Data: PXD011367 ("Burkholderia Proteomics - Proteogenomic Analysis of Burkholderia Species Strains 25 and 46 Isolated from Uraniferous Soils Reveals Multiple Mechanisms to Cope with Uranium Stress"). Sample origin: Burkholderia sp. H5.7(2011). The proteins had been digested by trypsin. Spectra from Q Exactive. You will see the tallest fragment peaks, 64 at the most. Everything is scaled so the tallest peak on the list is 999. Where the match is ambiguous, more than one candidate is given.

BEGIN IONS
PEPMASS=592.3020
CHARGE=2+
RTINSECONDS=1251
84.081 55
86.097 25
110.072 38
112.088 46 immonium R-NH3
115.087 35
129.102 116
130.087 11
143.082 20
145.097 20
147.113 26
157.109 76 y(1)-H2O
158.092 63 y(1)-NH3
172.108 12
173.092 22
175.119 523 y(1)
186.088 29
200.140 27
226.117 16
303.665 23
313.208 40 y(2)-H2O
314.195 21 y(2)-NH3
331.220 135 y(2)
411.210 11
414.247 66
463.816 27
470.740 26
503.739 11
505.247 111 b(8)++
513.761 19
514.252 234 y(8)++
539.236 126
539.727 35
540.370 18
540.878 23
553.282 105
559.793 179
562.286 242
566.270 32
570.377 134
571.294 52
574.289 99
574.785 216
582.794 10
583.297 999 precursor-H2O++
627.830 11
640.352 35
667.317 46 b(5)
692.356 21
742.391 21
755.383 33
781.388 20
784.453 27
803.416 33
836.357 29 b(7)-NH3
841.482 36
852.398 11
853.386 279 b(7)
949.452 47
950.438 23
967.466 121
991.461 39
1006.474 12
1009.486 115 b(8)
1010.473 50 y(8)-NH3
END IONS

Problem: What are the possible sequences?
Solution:
1. RYFAEADRR, 0.90

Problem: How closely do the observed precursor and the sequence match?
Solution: The calculated value is m/z 592.3020, and the resulting error is 0.0 ppm.

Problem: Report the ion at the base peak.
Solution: Assignment for m/z 583.297: precursor-H2O++, i.e. the whole peptide after loss of water.

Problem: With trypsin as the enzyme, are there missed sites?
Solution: n = 2; after R1 and R8.